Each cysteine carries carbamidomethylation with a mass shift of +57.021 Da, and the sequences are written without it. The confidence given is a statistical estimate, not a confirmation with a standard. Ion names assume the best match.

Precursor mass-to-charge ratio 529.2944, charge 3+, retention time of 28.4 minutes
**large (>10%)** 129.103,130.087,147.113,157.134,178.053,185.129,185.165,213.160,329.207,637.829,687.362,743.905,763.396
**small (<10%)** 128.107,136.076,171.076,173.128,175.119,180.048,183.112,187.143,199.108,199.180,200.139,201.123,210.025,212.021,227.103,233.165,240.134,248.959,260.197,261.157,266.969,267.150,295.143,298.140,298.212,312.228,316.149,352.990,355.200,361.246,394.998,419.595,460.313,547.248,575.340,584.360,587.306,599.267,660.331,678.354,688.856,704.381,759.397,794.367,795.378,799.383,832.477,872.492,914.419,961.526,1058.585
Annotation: 147.11 y1 +K; 260.20 y2 +L; 361.25 y3 +T; 460.31 y4 +V; 575.34 y5 +D; 704.38 y6 +E; 832.48 y7 +K; 961.53 y8 +E; 1058.59 y9 +P; 587.31 y10++ +D; 637.83 y11++ +T; 687.36 y12++ +V; 743.91 y13++ +L; 213.16 b2 +VL; 312.23 b3 +V; 129.10 y1-H2O; 130.09 y1-NH3; 678.35 y12-H2O++; 185.17 a2; 173.13 int(VT-CO); 183.11 int(VT-H2O); 199.11 int(PE-CO); 201.12 int(VT); 227.10 int(PE); 298.14 int(VTD-H2O); 316.15 int(VTD); 355.20 int(PEK); 599.27 int(PEKED)
Best match: VLVTDPEKEDVTLK
Confidence: 99%
Runners-up: none close
Formula: C70H120N16O25 | Mass error: +0.2 ppm | Bonds covered: 13 of 13 | Protein's organism: Dictyostelium discoideum | Order not fixed by the main ion series: none

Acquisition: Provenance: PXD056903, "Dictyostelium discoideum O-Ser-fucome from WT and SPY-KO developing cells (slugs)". organism=Dictyostelium discoideum. Recorded for this sample: strain: AX3; genotype: wild type; treatment: immunoprecipitation with anti-O-Ser-fucose antibody; extract: anti-FOS immunoprecipitate. Enzyme: trypsin. Mass spectrometer: Q Exactive Plus. Fragmentation method: HCD.